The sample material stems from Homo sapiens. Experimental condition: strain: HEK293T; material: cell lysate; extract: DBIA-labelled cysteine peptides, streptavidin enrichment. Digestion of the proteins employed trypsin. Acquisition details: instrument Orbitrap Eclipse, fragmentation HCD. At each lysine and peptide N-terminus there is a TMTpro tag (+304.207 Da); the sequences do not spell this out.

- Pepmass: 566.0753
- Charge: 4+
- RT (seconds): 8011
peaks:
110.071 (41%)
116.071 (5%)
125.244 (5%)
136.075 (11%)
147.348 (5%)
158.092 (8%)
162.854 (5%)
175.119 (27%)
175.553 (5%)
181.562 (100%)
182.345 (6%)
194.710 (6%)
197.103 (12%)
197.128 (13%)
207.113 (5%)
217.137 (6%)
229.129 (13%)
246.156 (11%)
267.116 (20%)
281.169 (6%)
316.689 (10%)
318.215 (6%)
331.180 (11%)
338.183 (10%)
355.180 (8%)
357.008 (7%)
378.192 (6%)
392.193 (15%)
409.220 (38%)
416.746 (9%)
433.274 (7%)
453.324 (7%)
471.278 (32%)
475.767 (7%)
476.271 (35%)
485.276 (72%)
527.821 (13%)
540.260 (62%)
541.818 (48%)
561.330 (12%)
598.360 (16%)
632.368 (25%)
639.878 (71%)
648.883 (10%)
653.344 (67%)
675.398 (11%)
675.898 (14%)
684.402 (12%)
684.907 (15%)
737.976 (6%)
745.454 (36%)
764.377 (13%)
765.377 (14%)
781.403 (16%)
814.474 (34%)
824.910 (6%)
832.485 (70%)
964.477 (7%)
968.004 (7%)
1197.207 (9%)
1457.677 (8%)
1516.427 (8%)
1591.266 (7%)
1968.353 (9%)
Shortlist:
1) QQALSHILTALQIMYAR (99%)
Formula: C95[13C]7H170N26[15N]2O27S
Monoisotopic mass: 2260.2686 Da
Precursor mass error: +1.5 ppm
Matched intensity: 68%
Bond coverage: 16 of 16
Protein match: E3 ubiquitin-protein ligase HERC2 (HERC2, O95714)
Location: 3394-3410
Organism: Homo sapiens
Measured neutral mass: 2260.272 Da
Peak identities: 110.071 imm. H | 136.075 imm. Y | 158.092 y1-NH3+ | 175.119 y1+ | 229.129 y2-NH3+ | 246.156 y2+ | 338.183 int LSH | 392.193 y3-NH3+ | 409.220 y3+ | 433.274 b1+ | 476.271 b6-H2O++ | 485.276 b6++ | 540.260 y4+ | 541.818 b7++ | 561.330 b2+ | 598.360 b8++ | 632.368 b3+ | 639.878 b9-H2O++ | 648.883 b9++ | 653.344 y5+ | 675.398 b10-H2O++ | 675.898 b10-H2O++ isotope | 684.402 b10++ | 684.907 b10++ isotope | 745.454 b4+ | 764.377 y6-NH3+ | 781.403 y6+ | 814.474 b5-H2O+ | 832.485 b5+